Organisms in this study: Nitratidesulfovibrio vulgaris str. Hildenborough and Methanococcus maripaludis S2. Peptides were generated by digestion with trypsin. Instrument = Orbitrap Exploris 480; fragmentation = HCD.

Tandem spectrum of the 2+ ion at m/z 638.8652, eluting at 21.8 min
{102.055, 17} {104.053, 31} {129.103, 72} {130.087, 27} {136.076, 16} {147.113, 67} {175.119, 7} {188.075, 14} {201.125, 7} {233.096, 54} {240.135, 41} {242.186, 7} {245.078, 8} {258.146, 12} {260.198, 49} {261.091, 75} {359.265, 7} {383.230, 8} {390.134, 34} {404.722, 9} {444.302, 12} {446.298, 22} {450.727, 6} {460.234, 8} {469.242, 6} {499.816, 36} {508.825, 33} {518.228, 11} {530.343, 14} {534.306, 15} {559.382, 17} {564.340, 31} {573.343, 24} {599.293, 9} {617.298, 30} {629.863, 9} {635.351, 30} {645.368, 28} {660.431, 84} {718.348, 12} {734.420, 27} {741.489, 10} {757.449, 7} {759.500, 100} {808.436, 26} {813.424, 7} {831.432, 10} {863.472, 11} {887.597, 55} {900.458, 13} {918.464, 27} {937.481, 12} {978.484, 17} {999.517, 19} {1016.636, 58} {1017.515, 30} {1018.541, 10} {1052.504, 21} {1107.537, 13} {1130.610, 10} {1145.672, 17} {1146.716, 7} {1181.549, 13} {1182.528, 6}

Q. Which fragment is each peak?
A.
147.11 → y1 +K
260.20 → y2 +I
359.27 → y3 +V
446.30 → y4 +S
559.38 → y5 +L
660.43 → y6 +T
759.50 → y7 +V
887.60 → y8 +K
444.30 → y8^2+
1016.64 → y9 +E
508.83 → y9^2+
1145.67 → y10 +E
573.34 → y10^2+
261.09 → b2 +ME
390.13 → b3 +E
518.23 → b4 +K
617.30 → b5 +V
718.35 → b6 +T
831.43 → b7 +L
918.46 → b8 +S
1130.61 → b10 +VI
129.10 → y1-H2O
130.09 → y1-NH3
242.19 → y2-H2O
741.49 → y7-H2O
499.82 → y9-H2O^2+
564.34 → y10-H2O^2+
599.29 → b5-H2O
813.42 → b7-H2O
900.46 → b8-H2O
450.73 → b8-H2O^2+
999.52 → b9-H2O
233.10 → a2
629.86 → precursor-H2O^2+
201.13 → int(VT)
240.14 → int(EK-H2O)
258.15 → int(EK)
102.06 → Imm-E
104.05 → Imm-M

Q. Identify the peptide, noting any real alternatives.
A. MEEKVTLSVIK (0.99)
Further peaks fit a co-eluting peptide: RYTLTVEDEYDLNKR/3 at m/z 638.99, with y1 175.12, y4 530.34, b4 534.31, b5 635.35, y5 645.37, b6 734.42, y6 808.44, y7 937.48, y8 1052.50, b9 1107.54, y9 1181.55